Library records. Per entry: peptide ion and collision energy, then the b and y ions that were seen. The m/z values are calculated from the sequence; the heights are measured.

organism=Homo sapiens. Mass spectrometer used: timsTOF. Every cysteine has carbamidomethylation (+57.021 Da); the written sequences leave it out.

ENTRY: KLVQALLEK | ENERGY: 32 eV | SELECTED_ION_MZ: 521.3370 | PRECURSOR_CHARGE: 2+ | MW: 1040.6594
276.155;144 = y2
341.255;296 = b3
389.239;35 = y3
469.313;346 = b4
502.324;583 = y4
540.350;377 = b5
573.361;366 = y5
653.434;253 = b6
701.419;475 = y6
766.519;230 = b7
800.488;1000 = y7
895.561;257 = b8
913.572;346 = y8

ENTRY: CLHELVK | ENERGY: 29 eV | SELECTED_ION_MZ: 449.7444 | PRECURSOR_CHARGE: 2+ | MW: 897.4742
246.181;238 = y2
411.181;509 = b3
488.308;357 = y4
540.224;1000 = b4
625.367;182 = y5
653.308;342 = b5
738.451;290 = y6

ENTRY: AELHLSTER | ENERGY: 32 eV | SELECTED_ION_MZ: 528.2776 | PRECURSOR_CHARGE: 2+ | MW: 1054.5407
492.241;435 = y4
564.314;377 = b5
605.325;1000 = y5
742.384;556 = y6
855.468;237 = y7

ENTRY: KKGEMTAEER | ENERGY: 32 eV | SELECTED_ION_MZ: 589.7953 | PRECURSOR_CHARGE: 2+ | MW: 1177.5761
304.162;606 = y2
433.204;253 = y3
443.261;53 = b4
605.289;341 = y5
736.329;271 = y6
746.387;412 = b7
865.372;471 = y7
875.429;376 = b8
922.393;1000 = y8
1004.472;429 = b9
1050.488;347 = y9

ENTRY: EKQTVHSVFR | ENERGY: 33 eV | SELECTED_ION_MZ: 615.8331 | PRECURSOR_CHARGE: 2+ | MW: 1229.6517
322.187;596 = y2
386.203;91 = b3
421.256;626 = y3
487.251;616 = b4
508.288;1000 = y4
586.320;242 = b5
645.347;636 = y5
744.415;586 = y6
845.463;707 = y7
973.521;646 = y8

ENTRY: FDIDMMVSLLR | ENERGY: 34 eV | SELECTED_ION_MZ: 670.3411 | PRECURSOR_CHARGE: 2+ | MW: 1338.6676
263.103;309 = b2
288.203;441 = y2
401.287;329 = y3
488.319;599 = y4
491.214;1000 = b4
587.388;322 = y5
718.428;710 = y6
753.295;125 = b6
849.469;645 = y7
964.495;691 = y8
1077.579;158 = y9
1192.606;309 = y10

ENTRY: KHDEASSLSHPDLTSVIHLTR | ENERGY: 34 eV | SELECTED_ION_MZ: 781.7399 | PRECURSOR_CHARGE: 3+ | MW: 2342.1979
381.188;531 = b3
510.231;602 = b4
526.310;539 = y4
546.757;1000 = b10^2
595.283;238 = b11^2
626.356;552 = y11^2
652.797;308 = b12^2
709.339;832 = b13^2
825.494;629 = y7
852.913;490 = b16^2
868.416;315 = b8
926.542;91 = y8
955.448;364 = b9
982.016;252 = y18^2
1034.526;482 = b19^2
1039.529;329 = y19^2
1039.626;70 = y9
1092.507;336 = b10
1154.653;441 = y10
1251.706;378 = y11

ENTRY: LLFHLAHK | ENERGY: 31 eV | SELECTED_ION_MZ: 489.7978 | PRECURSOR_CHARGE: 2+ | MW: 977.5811
227.175;570 = b2
284.172;926 = y2
355.209;874 = y3
468.293;1000 = y4
511.303;682 = b4
605.352;733 = y5
624.387;400 = b5
695.424;570 = b6
752.420;948 = y6
832.483;704 = b7
865.504;526 = y7

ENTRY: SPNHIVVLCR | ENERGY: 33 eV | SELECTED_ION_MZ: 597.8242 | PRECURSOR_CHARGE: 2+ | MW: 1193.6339
436.194;205 = b4
448.234;606 = y3
547.302;1000 = y4
549.278;977 = b5
646.370;530 = y5
648.346;212 = b6
759.455;477 = y6
860.499;76 = b8
896.513;394 = y7
1010.556;371 = y8

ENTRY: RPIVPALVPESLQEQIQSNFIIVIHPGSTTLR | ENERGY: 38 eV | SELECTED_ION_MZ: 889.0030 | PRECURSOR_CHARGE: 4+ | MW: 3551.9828
634.404;336 = b6
731.405;440 = y7
747.488;181 = b7
765.438;440 = b14^2
784.451;629 = y14^2
827.967;802 = y15^2
829.467;500 = b15^2
846.556;1000 = b8
868.464;293 = y8
886.009;689 = b16^2
891.997;655 = y16^2
948.539;767 = y17^2
981.548;483 = y9
1012.568;681 = y18^2
1072.651;284 = b10
1077.089;707 = y19^2
1141.119;604 = y20^2

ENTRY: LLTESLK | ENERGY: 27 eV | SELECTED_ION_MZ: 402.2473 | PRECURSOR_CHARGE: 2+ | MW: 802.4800
260.197;732 = y2
476.271;811 = y4
544.298;1000 = b5
577.319;520 = y5
690.403;937 = y6